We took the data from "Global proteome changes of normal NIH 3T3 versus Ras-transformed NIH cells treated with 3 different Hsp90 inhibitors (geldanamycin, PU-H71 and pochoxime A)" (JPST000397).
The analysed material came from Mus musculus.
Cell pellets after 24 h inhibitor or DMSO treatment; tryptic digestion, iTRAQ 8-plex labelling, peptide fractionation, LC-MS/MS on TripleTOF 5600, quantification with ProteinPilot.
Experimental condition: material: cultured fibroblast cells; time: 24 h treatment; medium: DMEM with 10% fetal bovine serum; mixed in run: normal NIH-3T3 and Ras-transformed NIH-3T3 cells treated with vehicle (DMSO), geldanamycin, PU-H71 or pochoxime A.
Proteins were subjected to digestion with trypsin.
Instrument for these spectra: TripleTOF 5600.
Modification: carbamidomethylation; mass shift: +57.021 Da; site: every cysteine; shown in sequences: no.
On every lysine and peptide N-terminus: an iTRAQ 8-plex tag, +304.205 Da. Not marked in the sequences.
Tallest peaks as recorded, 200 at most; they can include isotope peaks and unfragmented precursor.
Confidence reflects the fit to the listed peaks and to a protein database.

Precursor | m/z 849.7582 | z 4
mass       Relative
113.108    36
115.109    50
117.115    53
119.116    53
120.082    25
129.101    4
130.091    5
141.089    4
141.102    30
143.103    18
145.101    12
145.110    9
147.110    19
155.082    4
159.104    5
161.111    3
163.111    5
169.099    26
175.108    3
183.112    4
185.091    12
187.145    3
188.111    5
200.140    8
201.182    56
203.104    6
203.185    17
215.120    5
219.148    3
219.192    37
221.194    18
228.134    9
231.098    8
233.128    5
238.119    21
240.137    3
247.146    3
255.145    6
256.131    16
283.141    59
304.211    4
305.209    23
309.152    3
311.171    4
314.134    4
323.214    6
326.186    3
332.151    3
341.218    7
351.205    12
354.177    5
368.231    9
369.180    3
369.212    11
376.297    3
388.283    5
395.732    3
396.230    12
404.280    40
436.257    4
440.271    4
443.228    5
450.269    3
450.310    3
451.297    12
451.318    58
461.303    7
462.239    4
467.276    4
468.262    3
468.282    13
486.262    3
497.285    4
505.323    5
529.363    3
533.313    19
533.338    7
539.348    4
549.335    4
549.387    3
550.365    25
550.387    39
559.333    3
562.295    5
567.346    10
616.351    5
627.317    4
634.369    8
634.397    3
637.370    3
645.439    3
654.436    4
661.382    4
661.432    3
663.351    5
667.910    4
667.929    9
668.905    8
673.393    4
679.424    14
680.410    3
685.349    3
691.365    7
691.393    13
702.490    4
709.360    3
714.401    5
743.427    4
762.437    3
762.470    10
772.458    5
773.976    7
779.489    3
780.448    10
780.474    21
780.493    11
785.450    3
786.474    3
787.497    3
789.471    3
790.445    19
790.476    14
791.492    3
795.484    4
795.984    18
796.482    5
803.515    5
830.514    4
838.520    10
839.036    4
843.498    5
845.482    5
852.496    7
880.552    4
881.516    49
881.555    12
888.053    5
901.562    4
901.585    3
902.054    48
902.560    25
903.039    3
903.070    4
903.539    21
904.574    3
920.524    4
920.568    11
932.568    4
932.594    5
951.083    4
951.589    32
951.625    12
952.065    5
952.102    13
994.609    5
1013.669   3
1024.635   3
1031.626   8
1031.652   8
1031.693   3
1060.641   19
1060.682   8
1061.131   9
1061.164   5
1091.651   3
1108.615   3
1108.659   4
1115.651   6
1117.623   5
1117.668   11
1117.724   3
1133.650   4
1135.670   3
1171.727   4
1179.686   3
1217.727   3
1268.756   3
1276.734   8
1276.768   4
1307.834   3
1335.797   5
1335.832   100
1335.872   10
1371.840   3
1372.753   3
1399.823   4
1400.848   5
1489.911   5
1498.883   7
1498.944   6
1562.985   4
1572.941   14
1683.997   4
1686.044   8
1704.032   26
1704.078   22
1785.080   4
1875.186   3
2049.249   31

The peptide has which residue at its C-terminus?
The residue is lysine (K).

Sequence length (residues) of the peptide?
Peptide length = 24 residues.

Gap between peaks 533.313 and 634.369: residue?
Observed difference: 101.056. Matching residue: threonine (T). Residue mass: 101.048.

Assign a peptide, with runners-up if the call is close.
VETGVLKPGM[Oxidation]VVTVAPVNVTTEVK - very likely, 90%

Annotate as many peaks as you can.
1335.832 = b_7, 451.318 = y_1, 117.115 = reporter ion, 119.116 = reporter ion, 115.109 = reporter ion, 881.516 = y_5, 404.280 = b_1, 550.387 = y_2, 113.108 = reporter ion, 305.209 = tag ion, 780.474 = y_4, 903.539 = b_6, 533.313 = b_2, 1572.941 = b_10-CH4SO, 679.424 = y_3, 790.476 = b_5, 691.393 = b_4, 369.212 = TVAP internal, 762.470 = y_4-H2O, 634.369 = b_3, 772.458 = b_5-H2O, 616.351 = b_3-H2O, 1489.911 = b_9, 505.323 = a_2, 845.482 = precursor-NH3++++, 311.171 = PVN internal, 673.393 = b_4-H2O, 637.370 = y_9-NH3++

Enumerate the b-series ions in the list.
b1, b2, b3, b4, b5, b6, b7 and b9.